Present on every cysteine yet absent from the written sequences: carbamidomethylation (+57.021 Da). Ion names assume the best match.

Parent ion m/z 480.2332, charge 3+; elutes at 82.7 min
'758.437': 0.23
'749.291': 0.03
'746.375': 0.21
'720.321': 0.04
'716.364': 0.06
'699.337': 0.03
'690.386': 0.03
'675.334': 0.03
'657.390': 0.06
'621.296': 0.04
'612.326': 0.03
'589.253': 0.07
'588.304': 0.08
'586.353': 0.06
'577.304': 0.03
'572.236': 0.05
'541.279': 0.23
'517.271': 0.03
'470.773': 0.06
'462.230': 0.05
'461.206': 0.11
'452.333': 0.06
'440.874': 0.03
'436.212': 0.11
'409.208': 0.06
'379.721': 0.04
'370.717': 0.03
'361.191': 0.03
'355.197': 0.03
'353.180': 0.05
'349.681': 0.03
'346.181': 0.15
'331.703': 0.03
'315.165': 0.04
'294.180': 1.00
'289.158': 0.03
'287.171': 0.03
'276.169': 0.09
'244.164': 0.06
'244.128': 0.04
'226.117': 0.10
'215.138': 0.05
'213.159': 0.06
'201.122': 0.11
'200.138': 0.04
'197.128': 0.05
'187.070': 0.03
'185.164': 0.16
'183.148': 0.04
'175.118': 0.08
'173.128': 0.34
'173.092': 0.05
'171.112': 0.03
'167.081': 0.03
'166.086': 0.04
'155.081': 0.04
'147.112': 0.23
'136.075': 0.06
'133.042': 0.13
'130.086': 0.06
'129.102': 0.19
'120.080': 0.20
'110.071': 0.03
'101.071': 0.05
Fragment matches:
b3-H2O	294.180
y4	346.181
imm. C(cam)	133.042
y5	461.206
y1	175.118
imm. Q	101.071
y6-NH3	572.236
b6	690.386
y7	749.291
y3	289.158
imm. H	110.071
a2	171.112
b5	577.304
Shortlist: {"TPLHQLCQDGGGR": 0.99}
Monoisotopic mass: 1437.6783 Da | Share of listed intensity explained: 31% | Bond coverage: 6 of 12 | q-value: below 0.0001 | Precursor neutral mass: 1437.678 Da | Order not shown by the fragments: T1-Q5, C7-Q8

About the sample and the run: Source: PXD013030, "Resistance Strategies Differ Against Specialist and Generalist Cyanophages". Conditions of this sample: organism: Synechococcus; treatment: cyanophage infection. Digest: trypsin. The mass spectrometer used was Q Exactive, with HCD as the fragmentation method.